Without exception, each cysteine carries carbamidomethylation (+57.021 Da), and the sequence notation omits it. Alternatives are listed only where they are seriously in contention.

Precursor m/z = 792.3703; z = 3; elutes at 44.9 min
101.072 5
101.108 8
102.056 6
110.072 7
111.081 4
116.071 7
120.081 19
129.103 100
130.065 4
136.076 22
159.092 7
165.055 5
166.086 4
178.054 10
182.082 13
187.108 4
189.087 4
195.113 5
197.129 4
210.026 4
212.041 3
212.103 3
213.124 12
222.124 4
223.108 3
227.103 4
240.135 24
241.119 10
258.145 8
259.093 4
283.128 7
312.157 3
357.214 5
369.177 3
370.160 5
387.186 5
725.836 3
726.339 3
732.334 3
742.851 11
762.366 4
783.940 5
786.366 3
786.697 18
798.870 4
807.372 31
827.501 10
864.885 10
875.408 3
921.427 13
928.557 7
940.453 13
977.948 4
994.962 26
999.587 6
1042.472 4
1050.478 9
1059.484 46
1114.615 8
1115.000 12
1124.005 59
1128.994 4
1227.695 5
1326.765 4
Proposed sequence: KEEFLDESWRDRWVESTY
Certainty: confident, 99%
Not ruled out: n/a
Chemical formula: C107H151N27O35; Monoisotopic mass: 2374.0866 Da; Precursor error: +1.0 ppm; Explained intensity: 60%; Backbone bonds with an ion: 11 of 17; Observed mass: 2374.089 Da
Interpreted peaks: y1 at 182.08, y2 at 283.13, y3 at 370.16, y7 at 940.45, y11++ at 742.85, y12++ at 807.37, y13++ at 864.89, y14++ at 921.43, y15++ at 994.96, y16++ at 1059.48, y17++ at 1124.01, b2 at 258.15, b3 at 387.19, b6 at 762.37, y16-H2O++ at 1050.48, y17-H2O++ at 1115.00, b2-H2O at 240.14, b2-NH3 at 241.12, b3-H2O at 369.18, a1 at 101.11, p-H2O+++ at 786.37, p-NH3+++ at 786.70, internal ST at 189.09, internal EE at 259.09, imm(E) at 102.06, imm(F) at 120.08, imm(Y) at 136.08, imm(W) at 159.09

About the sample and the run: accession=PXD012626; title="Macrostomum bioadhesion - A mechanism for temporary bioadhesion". The sample was sourced from Macrostomum lignano. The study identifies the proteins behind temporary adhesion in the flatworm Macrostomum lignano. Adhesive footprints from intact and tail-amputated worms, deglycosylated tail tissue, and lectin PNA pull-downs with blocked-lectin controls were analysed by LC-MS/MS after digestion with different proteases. Sample conditions: strain: DV1; material: tail tissue; extract: deglycosylated. Proteolytic enzyme: Lys-N. The instrument was Q Exactive, and the fragmentation method was HCD.